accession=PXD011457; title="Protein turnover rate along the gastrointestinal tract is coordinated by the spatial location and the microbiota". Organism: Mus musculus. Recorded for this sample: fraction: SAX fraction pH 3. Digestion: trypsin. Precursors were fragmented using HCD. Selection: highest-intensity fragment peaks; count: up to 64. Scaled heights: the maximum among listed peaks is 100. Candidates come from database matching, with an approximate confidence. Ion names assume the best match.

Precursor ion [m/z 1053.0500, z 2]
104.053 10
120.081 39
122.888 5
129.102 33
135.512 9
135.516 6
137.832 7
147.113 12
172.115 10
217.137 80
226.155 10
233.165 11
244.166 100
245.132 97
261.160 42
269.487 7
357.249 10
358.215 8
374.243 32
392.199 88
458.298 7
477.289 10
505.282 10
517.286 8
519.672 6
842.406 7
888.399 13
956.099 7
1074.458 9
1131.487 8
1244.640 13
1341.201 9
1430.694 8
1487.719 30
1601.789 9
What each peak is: {"y1 +K": 147.113, "y2 +P": 244.166, "y3 +L": 357.249, "y11": 1244.640, "y13 +AD": 1430.694, "y14 +G": 1487.719, "b2 +ML": 245.132, "b3 +F": 392.199, "b4 +L": 505.282, "y1-H2O": 129.102, "y2-H2O": 226.155, "a2": 217.137, "a4": 477.289, "LF-CO internal": 233.165, "LF internal": 261.160, "LFL internal": 374.243, "imm. M": 104.053, "imm. F": 120.081}
Top hit: MLFLLGADGGC[Carbamidomethyl]ITRQDLPK (prob. 99%)
Modifications: carbamidomethylation on C11
Elemental formula: C92H153N25O27S2
Calculated monoisotopic mass: 2104.0809 Da
Bonds covered: 9 of 18
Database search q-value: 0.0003
Observed mass: 2104.085 Da
Order not fixed by the main ion series: M1-L2, A7-D8, G9-D16